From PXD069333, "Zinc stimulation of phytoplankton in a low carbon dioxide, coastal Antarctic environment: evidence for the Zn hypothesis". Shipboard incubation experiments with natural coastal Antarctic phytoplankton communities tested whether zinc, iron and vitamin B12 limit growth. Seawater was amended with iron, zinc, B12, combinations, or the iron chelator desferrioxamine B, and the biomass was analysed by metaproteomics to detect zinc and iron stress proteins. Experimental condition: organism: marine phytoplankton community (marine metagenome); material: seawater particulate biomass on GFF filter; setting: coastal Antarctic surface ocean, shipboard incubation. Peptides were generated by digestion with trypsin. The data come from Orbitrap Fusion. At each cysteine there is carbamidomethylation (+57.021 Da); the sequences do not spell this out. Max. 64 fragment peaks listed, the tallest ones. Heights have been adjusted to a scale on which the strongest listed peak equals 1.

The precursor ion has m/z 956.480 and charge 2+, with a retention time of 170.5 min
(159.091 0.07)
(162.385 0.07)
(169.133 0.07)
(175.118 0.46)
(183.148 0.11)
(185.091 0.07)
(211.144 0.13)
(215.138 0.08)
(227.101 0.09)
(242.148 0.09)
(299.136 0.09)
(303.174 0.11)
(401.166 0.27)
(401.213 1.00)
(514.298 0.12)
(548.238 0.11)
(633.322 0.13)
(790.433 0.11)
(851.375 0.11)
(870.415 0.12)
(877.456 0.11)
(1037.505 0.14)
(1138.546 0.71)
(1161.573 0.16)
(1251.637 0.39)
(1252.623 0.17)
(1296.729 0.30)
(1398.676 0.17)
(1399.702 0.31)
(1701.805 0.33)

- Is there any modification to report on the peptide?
  No reportable modification.

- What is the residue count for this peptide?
  Peptide length = 16 residues.

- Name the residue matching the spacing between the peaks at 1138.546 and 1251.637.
  The observed gap, 113.091, agrees with the residue mass of leucine or isoleucine (L/I), 113.084.

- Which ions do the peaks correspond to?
  y1 +R (175.118), y3 +PE (401.213), y4 +I (514.298), y8 (1037.505), y9 +T (1138.546), y10 +L (1251.637), y14 (1701.805), b2 +LP (211.144), a2 (183.148), int. PS (185.091), int. LT (215.138), int. PE (227.101), int. PSTD (401.166)

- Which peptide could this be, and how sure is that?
  LPSTDFLTCSYLIPER (confidence 0.99)

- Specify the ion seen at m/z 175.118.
  The ion y1 gives the peak at m/z 175.118; it corresponds to the last residue (R), charge 1+.